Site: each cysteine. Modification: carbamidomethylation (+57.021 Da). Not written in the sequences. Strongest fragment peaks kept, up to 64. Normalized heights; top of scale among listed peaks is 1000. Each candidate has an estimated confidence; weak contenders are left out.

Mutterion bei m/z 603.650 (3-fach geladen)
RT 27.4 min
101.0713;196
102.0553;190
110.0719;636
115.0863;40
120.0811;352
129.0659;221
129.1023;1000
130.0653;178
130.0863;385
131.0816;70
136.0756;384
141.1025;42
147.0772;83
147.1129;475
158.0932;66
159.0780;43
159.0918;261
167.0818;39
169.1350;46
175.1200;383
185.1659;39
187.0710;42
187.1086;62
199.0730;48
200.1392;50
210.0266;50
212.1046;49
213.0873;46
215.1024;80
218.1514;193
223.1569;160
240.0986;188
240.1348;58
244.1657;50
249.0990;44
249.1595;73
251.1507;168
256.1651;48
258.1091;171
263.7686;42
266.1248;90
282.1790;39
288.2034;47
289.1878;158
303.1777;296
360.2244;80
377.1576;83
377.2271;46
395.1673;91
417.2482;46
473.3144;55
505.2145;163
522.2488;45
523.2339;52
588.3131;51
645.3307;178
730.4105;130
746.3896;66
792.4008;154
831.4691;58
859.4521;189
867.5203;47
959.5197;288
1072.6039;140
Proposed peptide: EQHQKLWEEQLAAAK
Conf.: 99%
Alternative assignments: none
Modified residues: none
Elemental formula: C80H125N23O25
Explained intensity: 51%
Cleavages seen: 9 of 14
Protein's organism: Homo sapiens
Marked peaks: y1 = 147.1129, y2 = 218.1514, y3 = 289.1878, y4 = 360.2244, y5 = 473.3144, y7 = 730.4105, y8 = 859.4521, b2 = 258.1091, b3 = 395.1673, y1-H2O = 129.1023, y1-NH3 = 130.0863, y2-H2O = 200.1392, b2-H2O = 240.0986, b3-H2O = 377.1576, b4-H2O = 505.2145, b6-H2O = 746.3896, a1 = 102.0553, internal LAA = 256.1651, imm(Q) = 101.0713, imm(H) = 110.0719, imm(W) = 159.0918

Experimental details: Sample origin: Homo sapiens. Recorded for this sample: material: ejaculated spermatozoa. Digestion was done with trypsin. Precursor fragmentation: HCD.